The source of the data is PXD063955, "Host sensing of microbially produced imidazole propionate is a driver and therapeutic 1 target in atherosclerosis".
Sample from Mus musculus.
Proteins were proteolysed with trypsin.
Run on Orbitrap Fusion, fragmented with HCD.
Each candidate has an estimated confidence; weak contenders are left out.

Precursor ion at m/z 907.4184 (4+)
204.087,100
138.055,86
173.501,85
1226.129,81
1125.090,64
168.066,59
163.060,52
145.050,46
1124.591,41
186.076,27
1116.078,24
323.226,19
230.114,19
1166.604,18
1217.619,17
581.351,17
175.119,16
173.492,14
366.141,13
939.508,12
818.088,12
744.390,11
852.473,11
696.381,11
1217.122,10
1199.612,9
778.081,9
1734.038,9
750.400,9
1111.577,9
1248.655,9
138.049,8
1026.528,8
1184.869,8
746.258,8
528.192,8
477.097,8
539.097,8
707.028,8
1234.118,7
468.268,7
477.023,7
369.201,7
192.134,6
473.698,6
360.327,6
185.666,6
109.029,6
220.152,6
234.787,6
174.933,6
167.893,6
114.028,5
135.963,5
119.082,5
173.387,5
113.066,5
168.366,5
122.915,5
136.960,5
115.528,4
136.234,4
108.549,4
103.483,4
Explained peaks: {"y1": 175.119, "y3": 369.201, "y4": 468.268, "y5": 581.351, "y6": 696.381, "y8": 852.473, "y9": 939.508, "y10": 1026.528, "HexNAc fragment oxonium": 138.055, "HexNAc-2H2O oxonium": 168.066, "HexNAc-H2O oxonium": 186.076, "HexNAc oxonium": 204.087, "HexHexNAc oxonium": 366.141, "Hex2HexNAc oxonium": 528.192, "Y0^2": 1124.591, "Y1^2": 1226.129, "Y0^2 M+1": 1125.090}
First choice: (+304.21)-TQLTC(+57.02)SLN(+1378.48)SSGVDIVGHR [strong, 90%]
Modified residues: a TMTpro tag on the N-terminus, carbamidomethylation on C5 and an N-glycan of composition HexNAc2Hex6 on N8 | Precursor mass error: +2.4 ppm | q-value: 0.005 | Protein match: Basigin (Bsg, P18572) | Protein positions: 153-170